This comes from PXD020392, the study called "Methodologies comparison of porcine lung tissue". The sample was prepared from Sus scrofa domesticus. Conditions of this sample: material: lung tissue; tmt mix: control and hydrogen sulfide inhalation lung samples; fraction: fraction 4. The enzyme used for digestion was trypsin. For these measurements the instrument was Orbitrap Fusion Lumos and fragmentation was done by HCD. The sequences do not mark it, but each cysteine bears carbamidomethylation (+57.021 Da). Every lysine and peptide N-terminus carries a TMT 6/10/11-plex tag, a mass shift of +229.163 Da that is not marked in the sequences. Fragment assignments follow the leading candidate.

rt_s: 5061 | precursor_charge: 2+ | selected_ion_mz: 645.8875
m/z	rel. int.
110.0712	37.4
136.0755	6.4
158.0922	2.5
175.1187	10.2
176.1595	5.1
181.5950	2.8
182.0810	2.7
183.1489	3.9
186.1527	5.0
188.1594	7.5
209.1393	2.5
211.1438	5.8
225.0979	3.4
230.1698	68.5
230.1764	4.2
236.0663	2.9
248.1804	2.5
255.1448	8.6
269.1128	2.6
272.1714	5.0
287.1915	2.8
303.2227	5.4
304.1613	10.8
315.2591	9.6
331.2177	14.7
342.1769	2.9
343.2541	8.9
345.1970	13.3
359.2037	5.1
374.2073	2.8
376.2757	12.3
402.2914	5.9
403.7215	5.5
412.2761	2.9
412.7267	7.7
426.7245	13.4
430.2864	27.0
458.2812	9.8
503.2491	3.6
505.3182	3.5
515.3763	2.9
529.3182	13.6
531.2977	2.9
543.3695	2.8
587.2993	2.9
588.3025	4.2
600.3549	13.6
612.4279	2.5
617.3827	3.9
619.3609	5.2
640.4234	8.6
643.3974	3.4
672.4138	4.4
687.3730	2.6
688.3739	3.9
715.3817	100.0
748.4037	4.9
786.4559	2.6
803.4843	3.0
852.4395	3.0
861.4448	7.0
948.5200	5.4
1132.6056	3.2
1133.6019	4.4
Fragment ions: 376.2757 is y1 +K; 505.3182 is y2 +E; 619.3609 is y3 +N; 748.4037 is y4 +E; 948.5200 is y6 +SI; 343.2541 is b1 +I; 430.2864 is b2 +S; 543.3695 is b3 +I; 672.4138 is b4 +E; 786.4559 is b5 +N; 412.2761 is b2-H2O; 315.2591 is a1; 402.2914 is a2; 515.3763 is a3; 230.1698 is tag ion
Top candidate: ISIENEK
P(correct): 50%
Next best: LSLENEK, probability 50%
Neutral mass: 1289.760 Da
Probable second peptide in the scan: TVPLYESPR [z=2] - 175.1187 is y1; 272.1714 is y2; 359.2037 is y3; 640.4234 is b4; 803.4843 is b5; 861.4448 is y7